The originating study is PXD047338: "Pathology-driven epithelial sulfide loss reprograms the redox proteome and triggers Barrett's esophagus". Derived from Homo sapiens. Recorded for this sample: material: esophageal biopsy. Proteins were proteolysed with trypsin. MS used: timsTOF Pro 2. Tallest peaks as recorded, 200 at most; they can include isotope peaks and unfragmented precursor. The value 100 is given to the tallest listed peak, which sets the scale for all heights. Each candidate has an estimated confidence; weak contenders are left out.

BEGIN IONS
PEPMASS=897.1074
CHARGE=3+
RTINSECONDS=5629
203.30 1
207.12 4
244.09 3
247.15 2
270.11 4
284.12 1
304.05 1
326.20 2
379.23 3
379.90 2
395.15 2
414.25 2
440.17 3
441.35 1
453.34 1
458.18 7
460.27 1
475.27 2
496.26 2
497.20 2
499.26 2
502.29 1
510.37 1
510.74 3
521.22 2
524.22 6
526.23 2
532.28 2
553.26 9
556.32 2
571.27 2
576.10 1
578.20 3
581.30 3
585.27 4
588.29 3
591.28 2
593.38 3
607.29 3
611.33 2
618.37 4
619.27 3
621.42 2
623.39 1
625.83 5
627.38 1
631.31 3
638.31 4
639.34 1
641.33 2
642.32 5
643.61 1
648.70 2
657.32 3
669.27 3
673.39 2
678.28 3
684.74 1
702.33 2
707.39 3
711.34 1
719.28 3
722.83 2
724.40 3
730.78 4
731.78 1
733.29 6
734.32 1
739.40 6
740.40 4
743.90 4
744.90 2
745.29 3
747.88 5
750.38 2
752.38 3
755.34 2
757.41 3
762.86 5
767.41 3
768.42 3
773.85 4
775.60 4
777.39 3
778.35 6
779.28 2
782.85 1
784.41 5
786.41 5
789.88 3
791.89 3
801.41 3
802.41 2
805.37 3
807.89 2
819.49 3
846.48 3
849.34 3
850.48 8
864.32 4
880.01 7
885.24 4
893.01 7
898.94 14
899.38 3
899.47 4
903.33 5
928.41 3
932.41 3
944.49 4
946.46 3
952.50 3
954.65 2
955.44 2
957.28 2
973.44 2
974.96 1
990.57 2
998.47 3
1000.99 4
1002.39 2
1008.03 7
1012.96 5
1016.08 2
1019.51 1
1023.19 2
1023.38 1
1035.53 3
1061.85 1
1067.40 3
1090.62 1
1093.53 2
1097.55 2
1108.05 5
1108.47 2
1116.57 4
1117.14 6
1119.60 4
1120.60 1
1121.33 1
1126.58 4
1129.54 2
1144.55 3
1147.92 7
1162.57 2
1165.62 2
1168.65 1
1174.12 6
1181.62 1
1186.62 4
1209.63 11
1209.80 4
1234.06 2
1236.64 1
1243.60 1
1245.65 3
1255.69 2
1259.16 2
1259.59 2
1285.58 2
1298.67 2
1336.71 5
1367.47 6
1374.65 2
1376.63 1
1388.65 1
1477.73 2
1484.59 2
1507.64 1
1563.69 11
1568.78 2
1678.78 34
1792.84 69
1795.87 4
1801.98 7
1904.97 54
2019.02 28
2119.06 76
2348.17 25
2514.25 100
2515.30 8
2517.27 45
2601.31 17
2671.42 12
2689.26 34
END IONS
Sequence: none found
Precursor neutral mass: 2688.300 Da